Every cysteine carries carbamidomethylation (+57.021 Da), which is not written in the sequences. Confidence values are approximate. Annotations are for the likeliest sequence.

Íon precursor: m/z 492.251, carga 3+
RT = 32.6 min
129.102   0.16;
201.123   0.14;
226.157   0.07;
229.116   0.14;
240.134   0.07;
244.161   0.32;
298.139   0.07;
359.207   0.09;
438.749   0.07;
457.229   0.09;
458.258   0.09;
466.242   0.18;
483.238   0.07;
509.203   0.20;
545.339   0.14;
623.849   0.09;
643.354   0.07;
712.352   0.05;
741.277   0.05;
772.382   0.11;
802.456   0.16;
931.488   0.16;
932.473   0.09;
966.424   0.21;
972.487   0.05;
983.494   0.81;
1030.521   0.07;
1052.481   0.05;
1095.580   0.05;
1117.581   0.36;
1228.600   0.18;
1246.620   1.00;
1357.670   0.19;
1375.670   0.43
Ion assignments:
| m/z | ion |
|---|---|
| 545.339 | y4 |
| 802.456 | y6 +QE |
| 931.488 | y7 +E |
| 466.242 | y7(2+) |
| 1117.581 | y9 +SV |
| 1246.620 | y10 +E |
| 1375.670 | y11 +E |
| 229.116 | b2 +VE |
| 1228.600 | y10-18 |
| 1357.670 | y11-18 |
| 201.123 | a2 |
Hits:
- VEESVEQEKIER (99%)
Modifications: none
Monoisotopic mass: 1473.7311 Da
Explained intensity: 51%
Bond coverage: 6 of 11
From protein: Microtubule-associated protein futsch (D915_005398, A0A4E0RBZ6)
Residues: 13-24
Taxon: Fasciola hepatica
Neutral mass: 1473.731 Da

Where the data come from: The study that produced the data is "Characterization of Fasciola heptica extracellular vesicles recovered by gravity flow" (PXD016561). The sample derives from Fasciola hepatica. The study characterises the protein cargo of extracellular vesicles released in vitro by adult Fasciola hepatica and isolated by a gravity flow dialysis method, comparing it with vesicles from differential centrifugation, and tests their immunomodulatory effects on murine dendritic cells. The deposited data are a shotgun proteomics identification of the gravity-flow vesicles. Sample conditions: material: extracellular vesicles from excretory-secretory products; time: adult stage, 5 h culture; extract: gravity flow dialysis isolation. Proteins were cut into peptides with trypsin.